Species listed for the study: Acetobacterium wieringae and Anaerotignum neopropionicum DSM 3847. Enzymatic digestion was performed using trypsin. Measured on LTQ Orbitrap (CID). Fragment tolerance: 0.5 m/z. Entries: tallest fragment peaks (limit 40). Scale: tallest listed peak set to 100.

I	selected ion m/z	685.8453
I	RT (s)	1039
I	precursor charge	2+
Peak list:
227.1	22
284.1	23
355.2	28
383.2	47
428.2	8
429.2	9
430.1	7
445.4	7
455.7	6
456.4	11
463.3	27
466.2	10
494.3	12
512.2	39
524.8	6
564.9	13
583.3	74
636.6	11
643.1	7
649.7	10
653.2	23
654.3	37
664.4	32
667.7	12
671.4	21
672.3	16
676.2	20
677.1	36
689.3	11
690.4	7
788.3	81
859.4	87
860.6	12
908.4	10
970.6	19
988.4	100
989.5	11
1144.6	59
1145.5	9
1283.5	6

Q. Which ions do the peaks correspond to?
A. 463.3 (y4), 689.3 (y6), 788.3 (y7), 859.4 (y8), 988.4 (y9), 1144.6 (y11), 227.1 (b2), 284.1 (b3), 383.2 (b4), 512.2 (b5), 583.3 (b6), 908.4 (b9), 445.4 (y4-H2O), 671.4 (y6-H2O), 970.6 (y9-H2O), 494.3 (b5-H2O), 664.4 (b7-H2O), 355.2 (a4), 677.1 (parent-H2O^2), 860.6 (y8 M+1), 989.5 (y9 M+1), 1145.5 (y11 M+1)

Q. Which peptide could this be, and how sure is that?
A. {"PEGVEAVPETNTK": 0.99}

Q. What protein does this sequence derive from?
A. Large ribosomal subunit protein uL6 (rplF, A0A1F2PM65, Acetobacterium wieringae), residues 118 to 130.

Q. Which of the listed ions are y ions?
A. y4, y6, y7, y8, y9 and y11.